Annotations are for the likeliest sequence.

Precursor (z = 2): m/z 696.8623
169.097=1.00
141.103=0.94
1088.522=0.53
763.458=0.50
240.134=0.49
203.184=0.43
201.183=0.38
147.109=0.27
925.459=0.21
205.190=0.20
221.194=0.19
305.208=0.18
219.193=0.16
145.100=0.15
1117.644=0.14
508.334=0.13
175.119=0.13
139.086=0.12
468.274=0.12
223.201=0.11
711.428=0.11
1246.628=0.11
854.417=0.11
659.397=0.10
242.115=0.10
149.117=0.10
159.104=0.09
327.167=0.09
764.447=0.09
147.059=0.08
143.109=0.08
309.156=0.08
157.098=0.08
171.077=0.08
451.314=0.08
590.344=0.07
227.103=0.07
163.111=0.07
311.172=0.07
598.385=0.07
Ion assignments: {"y1 +R": 175.119, "y7": 854.417, "y8 +A": 925.459, "b1 +(itraq8)-Y": 468.274}
Leading candidate: (itraq8)-YAGLSTC(pam)FR (long shot); or (itraq8)-YAFTTVAC(cam)R (long shot)
Another sequence also explains some of the peaks.
Measured neutral mass: 1391.710 Da

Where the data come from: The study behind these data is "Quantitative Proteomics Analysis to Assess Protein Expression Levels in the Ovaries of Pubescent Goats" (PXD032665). The origin of the sample is Capra hircus. Conditions of this sample: strain: Anhui white goat; material: ovary; itraq mix: prepubertal and pubertal ovaries. Proteins were cut into peptides with trypsin. The instrument was Q Exactive HF.